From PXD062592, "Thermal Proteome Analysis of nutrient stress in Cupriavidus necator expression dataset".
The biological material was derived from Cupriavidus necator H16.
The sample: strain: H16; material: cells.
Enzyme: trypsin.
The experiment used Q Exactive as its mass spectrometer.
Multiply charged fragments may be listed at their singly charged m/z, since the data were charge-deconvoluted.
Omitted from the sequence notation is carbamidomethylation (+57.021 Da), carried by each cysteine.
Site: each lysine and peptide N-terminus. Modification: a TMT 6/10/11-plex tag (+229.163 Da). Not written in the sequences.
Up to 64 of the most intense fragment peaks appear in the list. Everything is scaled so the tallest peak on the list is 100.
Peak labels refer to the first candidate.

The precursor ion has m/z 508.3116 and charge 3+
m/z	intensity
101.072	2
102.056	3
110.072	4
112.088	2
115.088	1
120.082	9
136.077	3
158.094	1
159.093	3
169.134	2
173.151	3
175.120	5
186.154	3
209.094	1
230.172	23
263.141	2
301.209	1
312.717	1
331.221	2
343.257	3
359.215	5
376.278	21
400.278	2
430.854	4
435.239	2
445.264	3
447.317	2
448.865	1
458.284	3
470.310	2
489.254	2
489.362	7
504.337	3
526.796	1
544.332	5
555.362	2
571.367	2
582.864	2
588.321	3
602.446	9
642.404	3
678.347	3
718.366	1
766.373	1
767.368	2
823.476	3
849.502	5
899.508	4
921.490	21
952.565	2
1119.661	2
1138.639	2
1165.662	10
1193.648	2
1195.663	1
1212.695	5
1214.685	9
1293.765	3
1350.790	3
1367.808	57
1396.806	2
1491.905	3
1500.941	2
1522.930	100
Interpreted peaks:
  376.278 y1 +K
  489.362 y2 +L
  602.446 y3 +L
  952.565 y7
  582.864 y9²⁺ +VI
  359.215 b1 +E
  458.284 b2 +V
  571.367 b3 +I
  642.404 b4 +A
  921.490 b7 +AAD(+21.98)
  331.221 a1
  1522.930 prec
  102.056 E immonium
  230.172 cleaved tag
Candidates, best first:
  EVIAAADLLK, carrying a sodium ion in place of a proton (+21.982 Da) at an undetermined site (confidence 90%)
Source protein: Pyruvate dehydrogenase E1 component (pdhA, Q59097)
Location: 745-754